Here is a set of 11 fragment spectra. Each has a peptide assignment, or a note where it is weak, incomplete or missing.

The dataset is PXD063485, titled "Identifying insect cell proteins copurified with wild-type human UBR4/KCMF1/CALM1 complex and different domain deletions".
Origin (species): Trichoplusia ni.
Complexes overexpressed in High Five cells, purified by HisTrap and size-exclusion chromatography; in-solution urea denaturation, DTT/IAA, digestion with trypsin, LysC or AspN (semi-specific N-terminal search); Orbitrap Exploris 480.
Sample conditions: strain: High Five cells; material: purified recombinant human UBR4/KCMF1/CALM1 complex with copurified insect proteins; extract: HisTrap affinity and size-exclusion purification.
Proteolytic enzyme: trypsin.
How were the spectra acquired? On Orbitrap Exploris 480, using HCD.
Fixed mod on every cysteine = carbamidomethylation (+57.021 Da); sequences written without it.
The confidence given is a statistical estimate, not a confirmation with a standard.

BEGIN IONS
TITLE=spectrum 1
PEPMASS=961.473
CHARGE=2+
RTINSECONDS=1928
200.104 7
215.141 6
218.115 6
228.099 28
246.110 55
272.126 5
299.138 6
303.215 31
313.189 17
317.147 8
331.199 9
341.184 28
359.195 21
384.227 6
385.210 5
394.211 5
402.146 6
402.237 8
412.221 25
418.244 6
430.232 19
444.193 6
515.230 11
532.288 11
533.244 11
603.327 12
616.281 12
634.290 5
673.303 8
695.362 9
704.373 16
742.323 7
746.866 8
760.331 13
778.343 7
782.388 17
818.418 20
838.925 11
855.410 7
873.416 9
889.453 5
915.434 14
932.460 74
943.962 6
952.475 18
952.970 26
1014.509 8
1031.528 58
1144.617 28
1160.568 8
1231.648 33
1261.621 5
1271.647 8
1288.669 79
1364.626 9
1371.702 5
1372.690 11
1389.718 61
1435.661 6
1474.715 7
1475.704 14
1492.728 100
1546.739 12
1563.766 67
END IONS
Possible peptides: unassigned

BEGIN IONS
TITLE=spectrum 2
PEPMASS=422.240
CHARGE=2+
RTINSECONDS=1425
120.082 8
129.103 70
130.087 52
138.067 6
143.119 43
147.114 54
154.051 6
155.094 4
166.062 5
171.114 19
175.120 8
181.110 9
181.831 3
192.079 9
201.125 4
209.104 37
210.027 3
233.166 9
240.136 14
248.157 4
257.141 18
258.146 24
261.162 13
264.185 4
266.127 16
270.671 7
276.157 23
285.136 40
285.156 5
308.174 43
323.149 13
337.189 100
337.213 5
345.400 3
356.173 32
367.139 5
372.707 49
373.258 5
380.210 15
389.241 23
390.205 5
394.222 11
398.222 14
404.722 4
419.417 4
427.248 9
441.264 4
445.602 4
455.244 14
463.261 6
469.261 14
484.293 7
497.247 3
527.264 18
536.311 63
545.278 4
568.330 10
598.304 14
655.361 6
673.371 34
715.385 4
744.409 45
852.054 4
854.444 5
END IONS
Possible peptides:
1. VAHFLEK, good, 90%
Modifications: none
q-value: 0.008
Annotation: 147.114 (y1), 276.157 (y2), 389.241 (y3), 536.311 (y4), 673.371 (y5), 337.189 (y5^2), 744.409 (y6), 372.707 (y6^2), 171.114 (b2), 308.174 (b3), 455.244 (b4), 568.330 (b5), 129.103 (y1-H2O), 130.087 (y1-NH3), 258.146 (y2-H2O), 655.361 (y5-H2O), 143.119 (a2), 427.248 (a4), 181.110 (internal AH-CO), 209.104 (internal AH), 233.166 (internal FL-CO), 257.141 (internal HF-CO), 261.162 (internal FL), 285.136 (internal HF), 356.173 (internal AHF), 390.205 (internal FLE), 398.222 (internal HFL), 469.261 (internal AHFL), 527.264 (internal HFLE), 120.082 (immonium F)

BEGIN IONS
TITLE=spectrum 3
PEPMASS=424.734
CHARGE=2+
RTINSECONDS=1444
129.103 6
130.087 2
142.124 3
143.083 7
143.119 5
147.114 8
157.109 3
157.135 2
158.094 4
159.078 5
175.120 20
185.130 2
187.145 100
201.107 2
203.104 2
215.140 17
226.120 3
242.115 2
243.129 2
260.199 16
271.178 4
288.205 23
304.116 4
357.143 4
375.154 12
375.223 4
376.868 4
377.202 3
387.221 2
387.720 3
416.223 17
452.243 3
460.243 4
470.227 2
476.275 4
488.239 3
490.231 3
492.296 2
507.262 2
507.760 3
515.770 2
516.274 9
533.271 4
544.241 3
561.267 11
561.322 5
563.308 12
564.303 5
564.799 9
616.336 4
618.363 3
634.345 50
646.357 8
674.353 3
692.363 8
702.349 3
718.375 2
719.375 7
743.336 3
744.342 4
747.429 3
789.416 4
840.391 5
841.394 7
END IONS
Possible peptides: not identified

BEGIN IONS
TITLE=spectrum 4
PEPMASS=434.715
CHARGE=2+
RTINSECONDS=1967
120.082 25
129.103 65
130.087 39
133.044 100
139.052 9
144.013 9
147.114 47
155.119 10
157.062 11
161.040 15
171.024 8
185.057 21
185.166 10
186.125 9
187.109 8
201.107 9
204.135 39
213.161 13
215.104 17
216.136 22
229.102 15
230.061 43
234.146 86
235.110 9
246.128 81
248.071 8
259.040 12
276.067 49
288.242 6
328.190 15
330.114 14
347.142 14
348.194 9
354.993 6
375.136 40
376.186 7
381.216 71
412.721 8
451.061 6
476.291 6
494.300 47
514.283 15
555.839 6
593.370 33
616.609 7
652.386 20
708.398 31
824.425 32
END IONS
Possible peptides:
1. CDFIVSK, fair, 65%
2. anything else, speculative, 35%
Annotation: 147.114 (y1), 234.146 (y2), 593.370 (y5), 708.398 (y6), 276.067 (b2), 129.103 (y1-H2O), 130.087 (y1-NH3), 216.136 (y2-H2O), 133.044 (a1), 248.071 (a2), 120.082 (immonium F)

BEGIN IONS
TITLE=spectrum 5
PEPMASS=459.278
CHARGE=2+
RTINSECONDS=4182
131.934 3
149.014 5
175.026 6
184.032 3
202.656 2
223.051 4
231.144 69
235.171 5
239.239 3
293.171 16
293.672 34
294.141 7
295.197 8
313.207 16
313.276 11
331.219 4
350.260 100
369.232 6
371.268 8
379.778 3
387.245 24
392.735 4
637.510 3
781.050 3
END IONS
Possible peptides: unassigned

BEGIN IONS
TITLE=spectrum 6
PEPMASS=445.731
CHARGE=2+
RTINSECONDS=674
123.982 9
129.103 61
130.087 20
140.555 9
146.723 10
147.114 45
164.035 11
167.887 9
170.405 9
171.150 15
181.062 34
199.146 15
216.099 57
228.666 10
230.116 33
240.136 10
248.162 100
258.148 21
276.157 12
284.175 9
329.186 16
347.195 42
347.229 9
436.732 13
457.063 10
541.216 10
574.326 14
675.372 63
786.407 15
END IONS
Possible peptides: unidentified

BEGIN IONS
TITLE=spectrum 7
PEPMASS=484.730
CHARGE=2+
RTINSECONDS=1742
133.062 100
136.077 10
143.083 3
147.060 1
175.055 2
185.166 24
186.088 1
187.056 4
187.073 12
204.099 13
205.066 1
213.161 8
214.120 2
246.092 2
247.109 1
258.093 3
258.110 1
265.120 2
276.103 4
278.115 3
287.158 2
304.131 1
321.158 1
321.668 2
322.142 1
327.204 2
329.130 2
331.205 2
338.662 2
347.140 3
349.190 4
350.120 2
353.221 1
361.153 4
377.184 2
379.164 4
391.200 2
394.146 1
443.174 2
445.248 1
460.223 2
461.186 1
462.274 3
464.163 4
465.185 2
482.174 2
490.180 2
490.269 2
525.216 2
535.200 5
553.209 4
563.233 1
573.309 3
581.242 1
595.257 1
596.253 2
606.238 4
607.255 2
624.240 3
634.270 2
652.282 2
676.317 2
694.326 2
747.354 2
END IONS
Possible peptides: unassigned

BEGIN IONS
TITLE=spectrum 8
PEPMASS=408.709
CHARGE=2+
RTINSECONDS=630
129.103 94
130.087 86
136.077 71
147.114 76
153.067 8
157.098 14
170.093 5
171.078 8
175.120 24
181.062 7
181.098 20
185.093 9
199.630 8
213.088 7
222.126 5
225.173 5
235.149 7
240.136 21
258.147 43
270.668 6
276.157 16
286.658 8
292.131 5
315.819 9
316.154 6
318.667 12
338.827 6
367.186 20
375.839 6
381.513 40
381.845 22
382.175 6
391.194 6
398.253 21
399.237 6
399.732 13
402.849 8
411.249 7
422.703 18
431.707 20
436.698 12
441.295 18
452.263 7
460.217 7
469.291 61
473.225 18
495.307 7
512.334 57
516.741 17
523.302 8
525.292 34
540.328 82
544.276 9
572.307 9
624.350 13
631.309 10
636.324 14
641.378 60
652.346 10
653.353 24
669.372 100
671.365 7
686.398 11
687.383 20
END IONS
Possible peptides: none found

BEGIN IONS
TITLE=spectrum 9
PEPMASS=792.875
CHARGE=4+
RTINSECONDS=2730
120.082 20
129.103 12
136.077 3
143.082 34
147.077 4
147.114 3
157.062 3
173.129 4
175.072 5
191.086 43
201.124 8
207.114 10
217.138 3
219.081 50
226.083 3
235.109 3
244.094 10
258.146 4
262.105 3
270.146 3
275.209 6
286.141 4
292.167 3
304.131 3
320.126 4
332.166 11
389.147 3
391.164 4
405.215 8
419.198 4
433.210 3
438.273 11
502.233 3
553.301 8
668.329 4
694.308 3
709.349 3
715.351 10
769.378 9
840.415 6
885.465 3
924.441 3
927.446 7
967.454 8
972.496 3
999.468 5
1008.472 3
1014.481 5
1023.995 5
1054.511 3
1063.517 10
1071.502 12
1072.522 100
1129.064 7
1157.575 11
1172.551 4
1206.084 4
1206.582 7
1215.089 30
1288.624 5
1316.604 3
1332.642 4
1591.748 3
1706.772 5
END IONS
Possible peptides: unassigned

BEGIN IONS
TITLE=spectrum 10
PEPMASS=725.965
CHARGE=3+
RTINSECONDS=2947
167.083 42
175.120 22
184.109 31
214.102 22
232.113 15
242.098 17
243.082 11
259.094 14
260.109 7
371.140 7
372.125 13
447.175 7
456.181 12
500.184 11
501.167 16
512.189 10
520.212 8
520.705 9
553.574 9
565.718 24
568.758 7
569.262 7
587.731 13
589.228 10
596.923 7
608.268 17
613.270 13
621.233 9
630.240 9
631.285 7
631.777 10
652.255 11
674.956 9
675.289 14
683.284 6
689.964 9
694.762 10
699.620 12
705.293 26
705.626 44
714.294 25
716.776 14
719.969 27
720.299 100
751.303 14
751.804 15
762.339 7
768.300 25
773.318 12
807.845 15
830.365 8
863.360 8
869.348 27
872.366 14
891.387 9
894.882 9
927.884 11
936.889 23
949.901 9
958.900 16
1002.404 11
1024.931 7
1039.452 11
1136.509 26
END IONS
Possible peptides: unassigned

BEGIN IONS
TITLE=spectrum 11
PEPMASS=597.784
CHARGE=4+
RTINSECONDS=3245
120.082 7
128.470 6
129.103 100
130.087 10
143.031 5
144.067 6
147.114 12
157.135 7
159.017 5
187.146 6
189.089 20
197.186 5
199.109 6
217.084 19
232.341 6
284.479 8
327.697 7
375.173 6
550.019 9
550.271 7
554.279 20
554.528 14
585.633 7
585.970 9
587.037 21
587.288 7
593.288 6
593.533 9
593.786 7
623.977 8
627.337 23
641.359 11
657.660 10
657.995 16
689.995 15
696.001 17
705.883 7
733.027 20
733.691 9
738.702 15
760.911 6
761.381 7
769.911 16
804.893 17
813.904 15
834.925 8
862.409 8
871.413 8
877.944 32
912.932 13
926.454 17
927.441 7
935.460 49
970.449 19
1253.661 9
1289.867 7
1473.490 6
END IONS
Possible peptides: not identified